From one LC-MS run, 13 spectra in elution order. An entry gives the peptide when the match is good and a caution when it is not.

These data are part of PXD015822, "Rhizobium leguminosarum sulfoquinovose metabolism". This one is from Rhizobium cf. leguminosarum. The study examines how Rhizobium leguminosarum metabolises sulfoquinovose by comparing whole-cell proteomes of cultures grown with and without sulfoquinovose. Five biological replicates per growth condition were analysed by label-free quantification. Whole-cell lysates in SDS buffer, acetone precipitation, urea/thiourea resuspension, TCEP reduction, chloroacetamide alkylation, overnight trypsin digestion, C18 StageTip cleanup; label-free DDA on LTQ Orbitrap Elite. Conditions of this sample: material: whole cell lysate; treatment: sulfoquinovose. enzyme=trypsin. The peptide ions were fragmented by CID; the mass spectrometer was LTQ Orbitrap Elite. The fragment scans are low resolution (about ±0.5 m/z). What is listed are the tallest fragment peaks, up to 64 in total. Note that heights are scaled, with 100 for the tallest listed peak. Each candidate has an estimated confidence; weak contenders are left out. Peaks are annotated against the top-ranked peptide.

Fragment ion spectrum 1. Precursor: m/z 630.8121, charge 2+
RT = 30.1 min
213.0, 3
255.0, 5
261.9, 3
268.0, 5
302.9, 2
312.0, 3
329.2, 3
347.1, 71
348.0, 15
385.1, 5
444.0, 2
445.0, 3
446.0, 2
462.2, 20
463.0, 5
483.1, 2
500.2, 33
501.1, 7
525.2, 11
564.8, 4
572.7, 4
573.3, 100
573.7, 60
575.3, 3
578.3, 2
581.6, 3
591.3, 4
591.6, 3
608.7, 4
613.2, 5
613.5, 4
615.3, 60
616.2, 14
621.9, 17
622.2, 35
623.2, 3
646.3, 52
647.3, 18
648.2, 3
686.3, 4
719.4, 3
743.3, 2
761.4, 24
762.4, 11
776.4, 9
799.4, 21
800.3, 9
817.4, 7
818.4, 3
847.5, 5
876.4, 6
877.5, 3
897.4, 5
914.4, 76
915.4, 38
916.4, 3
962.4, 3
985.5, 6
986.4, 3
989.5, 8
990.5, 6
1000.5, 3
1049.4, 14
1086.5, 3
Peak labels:
- 347.1: y(3) +ATR
- 462.2: y(4) +N[+0.9840]
- 575.3: y(5) +L
- 646.3: y(6) +A
- 761.4: y(7) +D
- 876.4: y(8) +D
- 989.5: y(9) +I
- 573.3: y(10)^2 +R
- 385.1: b(3) +DRI
- 500.2: b(4) +D
- 615.3: b(5) +D
- 686.3: b(6) +A
- 799.4: b(7) +L
- 914.4: b(8) +N[+0.9840]
- 985.5: b(9) +A
- 1086.5: b(10) +T
- 329.2: y(3)-H2O
- 743.3: y(7)-H2O
- 255.0: b(2)-NH3
- 483.1: b(4)-NH3
- 897.4: b(8)-NH3
- 622.2: p-H2O^2
- 463.0: y(4) isotope
- 501.1: b(4) isotope
- 616.2: b(5) isotope
- 647.3: y(6) isotope
- 762.4: y(7) isotope
- 800.3: b(7) isotope
- 877.5: y(8) isotope
- 915.4: b(8) isotope
- 986.4: b(9) isotope
- 990.5: y(9) isotope
Leading candidate: DRIDDALN[+0.9840]ATR
Confidence in the match: very strong

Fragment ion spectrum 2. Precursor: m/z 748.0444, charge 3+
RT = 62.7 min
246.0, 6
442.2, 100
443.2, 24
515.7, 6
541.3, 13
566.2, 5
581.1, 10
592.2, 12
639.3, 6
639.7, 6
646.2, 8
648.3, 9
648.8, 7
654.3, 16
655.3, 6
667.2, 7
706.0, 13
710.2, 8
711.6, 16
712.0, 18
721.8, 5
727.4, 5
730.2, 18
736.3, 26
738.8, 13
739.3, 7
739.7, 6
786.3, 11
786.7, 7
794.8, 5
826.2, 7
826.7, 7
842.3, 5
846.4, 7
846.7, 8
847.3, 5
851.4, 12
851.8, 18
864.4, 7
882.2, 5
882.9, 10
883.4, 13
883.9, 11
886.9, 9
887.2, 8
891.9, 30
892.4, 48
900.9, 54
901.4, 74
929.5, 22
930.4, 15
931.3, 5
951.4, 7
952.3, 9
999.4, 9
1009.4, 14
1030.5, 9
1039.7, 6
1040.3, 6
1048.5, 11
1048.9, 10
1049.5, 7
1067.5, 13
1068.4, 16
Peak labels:
- 246.0: y(2) +VK
- 442.2: y(4) +PV
- 541.3: y(5) +V
- 654.3: y(6) +L
- 929.5: y(8) +N[+0.9840]C[+57.0215]
- 1030.5: y(9) +T
- 515.7: y(9)^2
- 566.2: y(10)^2 +T
- 646.2: y(11)^2 +C[+57.0215]
- 882.9: y(16)^2
- 592.2: b(5)
- 864.4: b(8) +SNA
- 951.4: b(9) +S
- 794.8: b(14)^2
- 851.8: b(15)^2 +L
- 900.9: b(16)^2 +V
- 999.4: b(18)^2 +PV
- 1048.5: b(19)^2 +V
- 846.4: b(8)-H2O
- 648.3: b(12)-H2O^2
- 842.3: b(15)-H2O^2
- 891.9: b(16)-H2O^2
- 786.3: b(14)-NH3^2 or b(14)-H2O^2
- 443.2: y(4) isotope
- 655.3: y(6) isotope
- 930.4: y(8) isotope
Leading candidate: EHLVISNASC[+57.0215]TTN[+0.9840]C[+57.0215]LVPVVK
Confidence in the match: very strong

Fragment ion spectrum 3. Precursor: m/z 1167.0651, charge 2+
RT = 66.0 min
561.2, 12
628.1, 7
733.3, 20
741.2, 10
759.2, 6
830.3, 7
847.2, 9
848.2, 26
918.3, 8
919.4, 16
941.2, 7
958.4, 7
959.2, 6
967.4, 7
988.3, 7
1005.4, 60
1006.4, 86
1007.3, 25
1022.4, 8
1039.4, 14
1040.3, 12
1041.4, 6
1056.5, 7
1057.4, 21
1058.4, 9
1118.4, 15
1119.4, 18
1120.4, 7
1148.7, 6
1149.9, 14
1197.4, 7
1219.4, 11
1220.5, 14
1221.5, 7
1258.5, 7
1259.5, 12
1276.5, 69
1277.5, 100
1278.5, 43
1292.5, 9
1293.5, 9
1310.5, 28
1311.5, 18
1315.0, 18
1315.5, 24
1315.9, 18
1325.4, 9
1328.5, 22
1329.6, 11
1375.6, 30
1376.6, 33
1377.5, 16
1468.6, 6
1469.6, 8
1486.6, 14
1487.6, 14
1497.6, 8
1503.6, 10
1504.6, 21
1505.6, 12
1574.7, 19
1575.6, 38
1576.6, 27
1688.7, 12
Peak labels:
- 561.2: y(5)
- 733.3: y(7) +GD
- 847.2: y(8) +N
- 918.3: y(9) +A
- 1005.4: y(10) +S
- 1118.4: y(11) +I
- 1219.4: y(12) +T
- 1276.5: y(13) +G
- 1375.6: y(14) +V
- 1503.6: y(15) +Q
- 1574.7: y(16) +A
- 759.2: b(7)
- 958.4: b(9) +AQ
- 1057.4: b(10) +V
- 1328.5: b(13) +GTI
- 988.3: y(10)-NH3
- 1258.5: y(13)-H2O
- 1259.5: y(13)-NH3
- 628.1: b(6)-H2O
- 741.2: b(7)-H2O
- 941.2: b(9)-NH3
- 1039.4: b(10)-H2O
- 1197.4: b(12)-H2O
- 1310.5: b(13)-H2O
- 1468.6: b(15)-H2O
- 1469.6: b(15)-NH3
- 1486.6: b(15) or y(15)-NH3
- 1058.4: b(10) isotope
- 1311.5: b(13)-H2O isotope
- 1329.6: b(13) isotope
Leading candidate: ISNN[+0.9840]SEIAQVGTISANGDSEIGR
Confidence in the match: weak
Runners-up: ISN[+0.9840]NSEIAQVGTISANGDSEIGR (weak); ISNNSEIAQ[+0.9840]VGTISANGDSEIGR (very weak)

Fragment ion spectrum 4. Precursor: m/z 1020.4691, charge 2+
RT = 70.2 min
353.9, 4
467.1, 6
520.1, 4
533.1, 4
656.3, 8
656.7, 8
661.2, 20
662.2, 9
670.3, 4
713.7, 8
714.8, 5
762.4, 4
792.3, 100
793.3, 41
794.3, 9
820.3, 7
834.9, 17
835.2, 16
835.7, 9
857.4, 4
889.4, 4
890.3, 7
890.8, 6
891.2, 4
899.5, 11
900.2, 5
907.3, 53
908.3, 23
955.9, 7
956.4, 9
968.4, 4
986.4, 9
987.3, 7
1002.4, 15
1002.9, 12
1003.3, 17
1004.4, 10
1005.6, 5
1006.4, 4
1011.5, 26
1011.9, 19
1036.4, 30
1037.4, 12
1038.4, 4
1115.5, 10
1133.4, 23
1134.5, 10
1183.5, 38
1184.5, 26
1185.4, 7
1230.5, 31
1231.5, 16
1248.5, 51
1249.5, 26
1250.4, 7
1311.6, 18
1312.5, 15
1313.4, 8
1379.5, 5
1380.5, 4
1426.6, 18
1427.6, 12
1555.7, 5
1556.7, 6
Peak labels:
- 533.1: y(4)
- 661.2: y(6) +GA
- 792.3: y(7) +M
- 907.3: y(8) +N[+0.9840]
- 1036.4: y(9) +E
- 1183.5: y(10) +F
- 1311.6: y(11) +K
- 656.3: y(11)^2
- 1426.6: y(12) +D
- 713.7: y(12)^2
- 1555.7: y(13) +E
- 834.9: y(14)^2 +L
- 899.5: y(15)^2 +E
- 956.4: y(16)^2 +I
- 857.4: b(7)
- 1004.4: b(8) +F
- 1133.4: b(9) +E
- 1248.5: b(10) +N[+0.9840]
- 1379.5: b(11) +M
- 889.4: y(8)-H2O
- 467.1: b(4)-H2O
- 986.4: b(8)-H2O
- 1115.5: b(9)-H2O
- 1230.5: b(10)-H2O
- 1011.5: p-H2O^2
- 662.2: y(6) isotope
- 793.3: y(7) isotope
- 908.3: y(8) isotope
- 1005.6: b(8) isotope
- 1037.4: y(9) isotope
- 1134.5: b(9) isotope
- 1184.5: y(10) isotope
- 1231.5: b(10)-H2O isotope
- 1249.5: b(10) isotope
- 1312.5: y(11) isotope
- 1380.5: b(11) isotope
- 1427.6: y(12) isotope
- 1556.7: y(13) isotope
Leading candidate: EIELEDKFEN[+0.9840]MGAQMVR
Confidence in the match: very strong

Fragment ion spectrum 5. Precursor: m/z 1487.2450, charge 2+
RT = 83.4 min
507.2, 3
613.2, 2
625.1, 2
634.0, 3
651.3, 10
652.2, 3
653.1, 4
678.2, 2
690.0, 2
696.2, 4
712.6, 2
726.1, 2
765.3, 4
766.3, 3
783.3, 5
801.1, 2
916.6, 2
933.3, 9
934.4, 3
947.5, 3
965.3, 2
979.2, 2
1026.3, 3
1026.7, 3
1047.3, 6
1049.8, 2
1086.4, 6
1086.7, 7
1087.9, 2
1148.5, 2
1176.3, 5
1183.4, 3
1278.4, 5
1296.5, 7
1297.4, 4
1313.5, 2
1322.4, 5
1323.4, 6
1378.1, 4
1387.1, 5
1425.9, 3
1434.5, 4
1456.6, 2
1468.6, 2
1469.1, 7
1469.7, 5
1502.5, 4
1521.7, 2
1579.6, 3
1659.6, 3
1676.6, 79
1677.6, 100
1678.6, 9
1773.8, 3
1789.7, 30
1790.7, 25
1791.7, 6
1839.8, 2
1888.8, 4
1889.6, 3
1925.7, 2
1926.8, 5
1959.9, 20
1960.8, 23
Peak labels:
- 651.3: y(5)
- 765.3: y(6) +N
- 933.3: y(8) +PA
- 1047.3: y(9) +N
- 1176.3: y(10) +E
- 1323.4: y(11) +F
- 1579.6: y(13) +QQ
- 1676.6: y(14) +P
- 1789.7: y(15) +I
- 1888.8: y(16) +V
- 1959.9: y(17) +A
- 1086.4: y(19)^2 +PD
- 801.1: b(8)
- 1183.4: b(12)
- 1296.5: b(13) +I
- 1521.7: b(15) +PQ
- 1925.7: b(18) +QFE
- 1434.5: y(12)-NH3
- 1659.6: y(14)-NH3
- 783.3: b(8)-H2O
- 1278.4: b(13)-H2O
- 652.2: y(5) isotope
- 934.4: y(8) isotope
- 1297.4: b(13) isotope
- 1677.6: y(14) isotope
- 1790.7: y(15) isotope
- 1960.8: y(17) isotope
Leading candidate: AEELASSLPDAVIPQQFENPANPEIHR via the M+1 peak
Confidence in the match: very strong

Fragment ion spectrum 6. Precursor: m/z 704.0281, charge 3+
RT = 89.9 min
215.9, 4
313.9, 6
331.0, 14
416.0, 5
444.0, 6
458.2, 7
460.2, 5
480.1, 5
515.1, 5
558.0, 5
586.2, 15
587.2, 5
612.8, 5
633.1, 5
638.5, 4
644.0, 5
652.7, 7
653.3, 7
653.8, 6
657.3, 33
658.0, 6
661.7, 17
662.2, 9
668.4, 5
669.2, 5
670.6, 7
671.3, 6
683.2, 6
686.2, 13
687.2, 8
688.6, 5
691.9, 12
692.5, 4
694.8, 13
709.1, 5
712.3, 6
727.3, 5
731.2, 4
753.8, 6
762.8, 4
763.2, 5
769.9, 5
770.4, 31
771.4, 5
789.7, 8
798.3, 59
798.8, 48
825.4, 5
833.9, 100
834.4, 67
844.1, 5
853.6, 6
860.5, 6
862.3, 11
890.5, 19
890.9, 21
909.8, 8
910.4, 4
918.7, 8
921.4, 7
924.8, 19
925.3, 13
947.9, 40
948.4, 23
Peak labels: -
Leading candidate: no reliable match

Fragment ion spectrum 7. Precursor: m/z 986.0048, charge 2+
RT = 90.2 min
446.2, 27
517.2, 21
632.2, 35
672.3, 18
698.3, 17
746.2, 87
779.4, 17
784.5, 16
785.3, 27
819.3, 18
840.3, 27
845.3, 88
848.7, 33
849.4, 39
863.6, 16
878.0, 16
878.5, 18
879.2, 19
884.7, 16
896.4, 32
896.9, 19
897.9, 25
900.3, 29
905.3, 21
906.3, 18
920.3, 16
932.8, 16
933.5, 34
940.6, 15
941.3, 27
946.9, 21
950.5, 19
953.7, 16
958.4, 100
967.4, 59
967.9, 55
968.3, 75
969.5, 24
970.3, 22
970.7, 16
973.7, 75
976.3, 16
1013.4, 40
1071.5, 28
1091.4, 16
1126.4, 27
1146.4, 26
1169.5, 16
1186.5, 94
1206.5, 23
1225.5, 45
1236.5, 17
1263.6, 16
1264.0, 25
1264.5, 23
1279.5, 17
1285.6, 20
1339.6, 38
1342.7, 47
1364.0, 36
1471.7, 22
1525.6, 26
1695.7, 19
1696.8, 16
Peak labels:
- 446.2: y(4)
- 517.2: y(5) +A
- 632.2: y(6) +N[+0.9840]
- 746.2: y(7) +N
- 845.3: y(8) +V
- 958.4: y(9) +L
- 1071.5: y(10) +I
- 1186.5: y(11) +D
- 1285.6: y(12) +V
- 1342.7: y(13) +G
- 672.3: y(13)^2
- 1471.7: y(14) +E
- 950.5: y(18)^2
- 785.3: b(8)
- 900.3: b(9) +D
- 1013.4: b(10) +I
- 1126.4: b(11) +L
- 1225.5: b(12) +V
- 1339.6: b(13) +N
- 1525.6: b(15) +N[+0.9840]A
- 1695.7: b(17) +GI
- 1169.5: y(11)-NH3
- 1696.8: b(17) isotope
Leading candidate: AEADLEGVDILVNN[+0.9840]AGITR
Confidence in the match: strong
Runners-up: AEADLEGVDILVN[+0.9840]NAGITR (very weak)

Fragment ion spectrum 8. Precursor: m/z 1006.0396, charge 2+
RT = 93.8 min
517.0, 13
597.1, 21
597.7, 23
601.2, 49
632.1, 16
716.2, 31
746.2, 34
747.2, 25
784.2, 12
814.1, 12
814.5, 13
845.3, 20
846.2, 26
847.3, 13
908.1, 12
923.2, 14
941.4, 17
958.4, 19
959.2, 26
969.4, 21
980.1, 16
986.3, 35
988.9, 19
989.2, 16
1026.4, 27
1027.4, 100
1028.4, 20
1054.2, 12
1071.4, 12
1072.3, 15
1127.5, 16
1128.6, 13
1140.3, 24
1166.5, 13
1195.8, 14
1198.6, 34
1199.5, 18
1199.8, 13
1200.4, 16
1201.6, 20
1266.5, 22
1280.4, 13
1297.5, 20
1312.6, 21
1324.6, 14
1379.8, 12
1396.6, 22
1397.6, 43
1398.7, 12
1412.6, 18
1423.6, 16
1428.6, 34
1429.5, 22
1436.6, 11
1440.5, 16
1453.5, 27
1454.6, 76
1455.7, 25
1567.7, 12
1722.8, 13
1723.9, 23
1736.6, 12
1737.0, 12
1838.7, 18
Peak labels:
- 517.0: y(5)
- 632.1: y(6) +N[+0.9840]
- 746.2: y(7) +N
- 845.3: y(8) +V
- 958.4: y(9) +L
- 1071.4: y(10) +I
- 601.2: y(11)^2 +E
- 1396.6: y(13) +PV
- 1453.5: y(14) +G
- 1166.5: b(11)
- 941.4: y(9)-NH3
- 1436.6: y(14)-NH3
- 597.1: b(6)-H2O
Leading candidate: VESEIGPVEILVNN[+0.9840]AGITR
Confidence in the match: strong
Runners-up: VESEIGPVEILVN[+0.9840]NAGITR (very weak)

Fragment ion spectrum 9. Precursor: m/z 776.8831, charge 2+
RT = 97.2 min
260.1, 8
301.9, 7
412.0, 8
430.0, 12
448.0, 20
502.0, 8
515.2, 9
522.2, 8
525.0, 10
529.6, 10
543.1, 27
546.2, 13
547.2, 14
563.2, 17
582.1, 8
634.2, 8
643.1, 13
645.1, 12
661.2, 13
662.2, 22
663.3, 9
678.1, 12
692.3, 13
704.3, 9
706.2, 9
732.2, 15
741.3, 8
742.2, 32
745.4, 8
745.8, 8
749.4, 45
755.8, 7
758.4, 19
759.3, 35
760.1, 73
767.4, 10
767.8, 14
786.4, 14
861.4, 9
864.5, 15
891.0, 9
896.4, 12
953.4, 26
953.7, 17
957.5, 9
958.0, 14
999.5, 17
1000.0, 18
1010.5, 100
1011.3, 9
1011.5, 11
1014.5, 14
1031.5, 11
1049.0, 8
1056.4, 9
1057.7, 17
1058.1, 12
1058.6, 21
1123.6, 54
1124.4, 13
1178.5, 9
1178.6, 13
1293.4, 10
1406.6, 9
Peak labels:
- 260.1: y(2) +LK
- 522.2: y(4) +FD
- 692.3: y(6) +GL
- 749.4: y(7) +G
- 896.4: y(8) +F
- 953.4: y(9) +G
- 1010.5: y(10) +G
- 1123.6: y(11) +I
- 430.0: b(5)
- 543.1: b(6) +I
- 861.4: b(10)
- 1031.5: b(12) +GL
- 1178.6: b(13) +F
- 1293.4: b(14) +D
- 1406.6: b(15) +L
- 412.0: b(5)-H2O
- 525.0: b(6)-H2O
- 582.1: b(7)-H2O
- 786.4: b(9)-H2O
- 515.2: a(6)
- 767.8: p-H2O^2
- 1124.4: y(11) isotope
Leading candidate: GADGEIGGFGGLFDLK
Confidence in the match: very strong

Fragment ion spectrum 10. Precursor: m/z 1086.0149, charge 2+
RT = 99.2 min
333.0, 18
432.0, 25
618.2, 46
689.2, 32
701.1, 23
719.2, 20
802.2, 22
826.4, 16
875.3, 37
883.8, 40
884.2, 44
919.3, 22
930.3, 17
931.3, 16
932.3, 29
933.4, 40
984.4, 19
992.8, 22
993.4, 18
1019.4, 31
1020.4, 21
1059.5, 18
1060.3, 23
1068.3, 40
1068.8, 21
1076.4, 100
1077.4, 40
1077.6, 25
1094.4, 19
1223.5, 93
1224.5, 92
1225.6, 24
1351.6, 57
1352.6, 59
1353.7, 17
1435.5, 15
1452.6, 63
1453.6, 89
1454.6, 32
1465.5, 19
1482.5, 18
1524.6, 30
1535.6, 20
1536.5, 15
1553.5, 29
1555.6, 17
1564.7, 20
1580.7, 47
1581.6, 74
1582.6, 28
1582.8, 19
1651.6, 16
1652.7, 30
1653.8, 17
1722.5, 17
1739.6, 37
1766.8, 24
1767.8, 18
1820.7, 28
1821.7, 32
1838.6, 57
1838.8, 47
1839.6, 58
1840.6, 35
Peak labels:
- 333.0: y(3) +SVK
- 618.2: y(5) +WV
- 689.2: y(6) +A
- 875.3: y(7) +W
- 932.3: y(8) +G
- 1019.4: y(9) +S
- 1076.4: y(10) +G
- 1223.5: y(11) +F
- 1351.6: y(12) +Q
- 1452.6: y(13) +T
- 1580.7: y(15) +GA
- 1651.6: y(16) +A
- 826.4: y(16)^2
- 1766.8: y(17) +N[+0.9840]
- 884.2: y(17)^2
- 919.3: y(18)^2 +A
- 992.8: y(19)^2 +F
- 719.2: b(8)
- 1482.5: b(15)
- 1553.5: b(16) +A
- 1739.6: b(17) +W
- 1838.6: b(18) +V
- 1059.5: y(10)-NH3
- 1435.5: y(13)-NH3
- 701.1: b(8)-H2O
- 802.2: b(9)-H2O
- 930.3: b(10)-H2O
- 1465.5: b(15)-NH3
- 1535.6: b(16)-H2O
- 1820.7: b(18)-H2O
- 1020.4: y(9) isotope
- 1352.6: y(12) isotope
- 1767.8: y(17) isotope
- 1821.7: b(18)-H2O isotope
Leading candidate: ADFAN[+0.9840]AGATQFGSGWAWVSVK
Confidence in the match: strong
Runners-up: ADFANAGATQ[+0.9840]FGSGWAWVSVK (very weak)

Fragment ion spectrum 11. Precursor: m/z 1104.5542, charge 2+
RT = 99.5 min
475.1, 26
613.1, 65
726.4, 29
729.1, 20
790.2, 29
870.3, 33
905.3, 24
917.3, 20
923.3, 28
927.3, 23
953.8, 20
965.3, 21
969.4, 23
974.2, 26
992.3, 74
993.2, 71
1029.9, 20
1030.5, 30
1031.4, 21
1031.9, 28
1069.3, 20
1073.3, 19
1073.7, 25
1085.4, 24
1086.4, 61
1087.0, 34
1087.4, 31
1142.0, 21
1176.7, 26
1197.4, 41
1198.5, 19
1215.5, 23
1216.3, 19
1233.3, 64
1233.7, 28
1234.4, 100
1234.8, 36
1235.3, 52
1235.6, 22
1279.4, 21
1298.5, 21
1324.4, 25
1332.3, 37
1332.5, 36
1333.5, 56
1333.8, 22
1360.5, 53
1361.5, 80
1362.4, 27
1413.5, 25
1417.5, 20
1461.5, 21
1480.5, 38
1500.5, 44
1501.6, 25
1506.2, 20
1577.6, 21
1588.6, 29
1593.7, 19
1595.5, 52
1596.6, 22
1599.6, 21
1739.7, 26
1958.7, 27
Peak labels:
- 475.1: y(5)
- 790.2: y(8) +SID
- 905.3: y(9) +D
- 992.3: y(10) +S
- 1233.3: y(13) +GAL
- 1332.5: y(14) +V
- 613.1: b(5)
- 1215.5: b(11)
- 1417.5: b(13) +SD
- 1461.5: y(15)-H2O
- 1577.6: y(16)-NH3
- 917.3: y(18)-H2O^2
- 1085.4: b(10)-NH3
- 1197.4: b(11)-H2O
- 1599.6: b(15)-H2O
- 1958.7: b(19)-NH3
- 974.2: b(8) or y(10)-H2O
- 1216.3: b(11) isotope
Leading candidate: IELQEDFVGALSDSIDSGVGR via the M+1 peak
Confidence in the match: moderate

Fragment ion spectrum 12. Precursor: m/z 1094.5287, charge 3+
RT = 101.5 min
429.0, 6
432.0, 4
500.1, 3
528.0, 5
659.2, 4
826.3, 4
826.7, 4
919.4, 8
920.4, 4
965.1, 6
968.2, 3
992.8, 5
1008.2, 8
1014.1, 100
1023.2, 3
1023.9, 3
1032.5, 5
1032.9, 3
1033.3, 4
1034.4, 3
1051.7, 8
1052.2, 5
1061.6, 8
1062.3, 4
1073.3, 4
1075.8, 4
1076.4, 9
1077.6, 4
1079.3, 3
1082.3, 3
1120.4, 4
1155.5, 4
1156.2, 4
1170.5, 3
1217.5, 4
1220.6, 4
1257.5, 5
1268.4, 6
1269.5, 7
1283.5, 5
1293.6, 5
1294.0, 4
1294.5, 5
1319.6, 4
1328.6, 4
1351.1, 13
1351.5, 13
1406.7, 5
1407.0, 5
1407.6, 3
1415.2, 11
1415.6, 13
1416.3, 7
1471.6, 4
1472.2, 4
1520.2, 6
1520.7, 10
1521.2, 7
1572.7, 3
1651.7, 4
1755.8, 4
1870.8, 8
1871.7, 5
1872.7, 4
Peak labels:
- 919.4: y(8)
- 1120.4: y(11) +GSG
- 1283.5: y(12) +Y
- 1651.7: y(16)
- 826.3: y(16)^2
- 1032.5: y(19)^2 +QFH
- 1082.3: y(20)^2 +V
- 1155.5: y(21)^2 +F
- 1293.6: y(23)^2 +M[+15.9949]E
- 1351.1: y(24)^2 +D
- 1415.6: y(25)^2 +Q
- 1471.6: y(26)^2 +L
- 1520.2: y(27)^2 +P
- 1014.1: y(27)^3
- 1217.5: b(11)
- 1328.6: b(12)-NH3
- 920.4: y(8) isotope
Leading candidate: AGLPLQDM[+15.9949]EFVQFHPTGIYGSGC[+57.0215]LITEGAR via the M+1 peak
Confidence in the match: strong

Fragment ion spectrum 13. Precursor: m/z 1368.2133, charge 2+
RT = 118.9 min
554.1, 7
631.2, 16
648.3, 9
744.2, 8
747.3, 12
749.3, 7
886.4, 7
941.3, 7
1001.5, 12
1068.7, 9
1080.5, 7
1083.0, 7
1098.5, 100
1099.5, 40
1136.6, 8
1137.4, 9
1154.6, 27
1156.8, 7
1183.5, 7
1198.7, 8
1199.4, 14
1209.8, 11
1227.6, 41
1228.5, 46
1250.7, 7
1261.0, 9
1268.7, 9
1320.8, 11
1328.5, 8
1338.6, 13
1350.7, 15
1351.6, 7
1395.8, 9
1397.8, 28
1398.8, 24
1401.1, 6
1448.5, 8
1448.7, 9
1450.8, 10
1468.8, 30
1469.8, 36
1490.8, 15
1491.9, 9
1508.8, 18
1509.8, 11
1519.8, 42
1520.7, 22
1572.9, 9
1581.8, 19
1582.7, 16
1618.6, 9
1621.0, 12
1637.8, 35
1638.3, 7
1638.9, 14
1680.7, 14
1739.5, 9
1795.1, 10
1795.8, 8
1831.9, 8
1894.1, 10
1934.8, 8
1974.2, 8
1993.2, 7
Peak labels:
- 631.2: y(7)
- 744.2: y(8) +L
- 886.4: y(10) +AA
- 1001.5: y(11) +D
- 1098.5: y(12) +P
- 1227.6: y(13) +E
- 1397.8: y(15) +GL
- 1468.8: y(16) +A
- 1581.8: y(17) +I
- 1680.7: y(18) +V
- 1795.1: y(19) +N
- 1894.1: y(20) +V
- 1083.0: y(23)^2 +GVD
- 1183.5: y(25)^2 +SL
- 941.3: b(10)
- 1154.6: b(12) +NV
- 1338.6: b(14) +IA
- 1395.8: b(15) +G
- 1508.8: b(16) +L
- 1637.8: b(17) +E
- 1080.5: y(12)-H2O
- 1450.8: y(16)-H2O
- 1136.6: b(12)-H2O
- 1137.4: b(12)-NH3
- 1250.7: b(13)-NH3
- 1320.8: b(14)-H2O
- 1490.8: b(16)-H2O
- 1621.0: b(17)-NH3
- 1831.9: b(19)-H2O
- 1974.2: b(21)-H2O
- 1099.5: y(12) isotope
- 1398.8: y(15) isotope
- 1509.8: b(16) isotope
- 1582.7: y(17) isotope
Leading candidate: DALASLGVDVNVIAGLEPDAALGN[+0.9840]GGLGR
Confidence in the match: strong